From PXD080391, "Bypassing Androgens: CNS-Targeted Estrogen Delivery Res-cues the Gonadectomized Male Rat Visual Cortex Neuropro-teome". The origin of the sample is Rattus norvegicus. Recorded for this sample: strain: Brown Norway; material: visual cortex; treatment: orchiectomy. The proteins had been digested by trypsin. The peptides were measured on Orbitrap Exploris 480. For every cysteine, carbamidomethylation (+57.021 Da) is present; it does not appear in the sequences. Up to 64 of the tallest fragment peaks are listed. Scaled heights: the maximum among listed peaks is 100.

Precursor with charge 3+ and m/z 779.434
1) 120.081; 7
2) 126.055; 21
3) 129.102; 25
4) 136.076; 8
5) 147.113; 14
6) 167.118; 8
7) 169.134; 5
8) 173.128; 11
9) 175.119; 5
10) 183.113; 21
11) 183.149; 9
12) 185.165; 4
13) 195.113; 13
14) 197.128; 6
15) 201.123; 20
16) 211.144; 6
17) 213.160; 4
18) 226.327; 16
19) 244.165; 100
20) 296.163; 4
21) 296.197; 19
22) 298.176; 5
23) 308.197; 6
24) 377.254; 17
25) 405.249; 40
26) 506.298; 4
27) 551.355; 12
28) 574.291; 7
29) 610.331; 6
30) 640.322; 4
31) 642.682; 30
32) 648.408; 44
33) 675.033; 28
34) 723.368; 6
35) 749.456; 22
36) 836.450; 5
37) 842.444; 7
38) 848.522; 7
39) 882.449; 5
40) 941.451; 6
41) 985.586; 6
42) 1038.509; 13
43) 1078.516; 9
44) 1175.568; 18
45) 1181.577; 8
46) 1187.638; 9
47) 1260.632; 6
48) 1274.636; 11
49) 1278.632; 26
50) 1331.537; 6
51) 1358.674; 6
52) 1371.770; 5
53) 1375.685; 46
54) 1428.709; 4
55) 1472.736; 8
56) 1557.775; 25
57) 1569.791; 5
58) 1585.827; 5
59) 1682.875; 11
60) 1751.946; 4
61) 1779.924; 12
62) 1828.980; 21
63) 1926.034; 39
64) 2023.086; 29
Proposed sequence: VTIPPPSSSVAISN(deam)HVTPPPIPK
Est. probability: 95%
Calculated mass: 2335.2787 Da
Explained intensity: 57%
Cleavages seen: 13 of 22
Species: Rattus norvegicus
Observed mass: 2335.280 Da
Residues the ladder does not order: V1-T2, P6-V10, A11-I12, S13-N14, P19-I21
Explained peaks:
1) 120.081; 7 unassigned
2) 126.055; 21 unassigned
3) 129.102; 25 y1-18
4) 136.076; 8 unassigned
5) 147.113; 14 y1
6) 167.118; 8 internal PP-28
7) 169.134; 5 unassigned
8) 173.128; 11 a2
9) 175.119; 5 unassigned
10) 183.113; 21 b2-18
11) 183.149; 9 internal IP-28
12) 185.165; 4 unassigned
13) 195.113; 13 internal PP
14) 197.128; 6 unassigned
15) 201.123; 20 b2
16) 211.144; 6 internal IP
17) 213.160; 4 unassigned
18) 226.327; 16 unassigned
19) 244.165; 100 y2
20) 296.163; 4 internal TPP
21) 296.197; 19 b3-18
22) 298.176; 5 internal VTP
23) 308.197; 6 internal IPP
24) 377.254; 17 unassigned
25) 405.249; 40 internal IPPP
26) 506.298; 4 unassigned
27) 551.355; 12 y5
28) 574.291; 7 unassigned
29) 610.331; 6 unassigned
30) 640.322; 4 unassigned
31) 642.682; 30 unassigned
32) 648.408; 44 y6
33) 675.033; 28 y20^3
34) 723.368; 6 unassigned
35) 749.456; 22 y7
36) 836.450; 5 unassigned
37) 842.444; 7 unassigned
38) 848.522; 7 y8
39) 882.449; 5 unassigned
40) 941.451; 6 unassigned
41) 985.586; 6 y9
42) 1038.509; 13 unassigned
43) 1078.516; 9 unassigned
44) 1175.568; 18 unassigned
45) 1181.577; 8 unassigned
46) 1187.638; 9 y11
47) 1260.632; 6 unassigned
48) 1274.636; 11 unassigned
49) 1278.632; 26 unassigned
50) 1331.537; 6 unassigned
51) 1358.674; 6 unassigned
52) 1371.770; 5 y13
53) 1375.685; 46 unassigned
54) 1428.709; 4 unassigned
55) 1472.736; 8 unassigned
56) 1557.775; 25 unassigned
57) 1569.791; 5 unassigned
58) 1585.827; 5 unassigned
59) 1682.875; 11 unassigned
60) 1751.946; 4 unassigned
61) 1779.924; 12 unassigned
62) 1828.980; 21 y18
63) 1926.034; 39 y19
64) 2023.086; 29 y20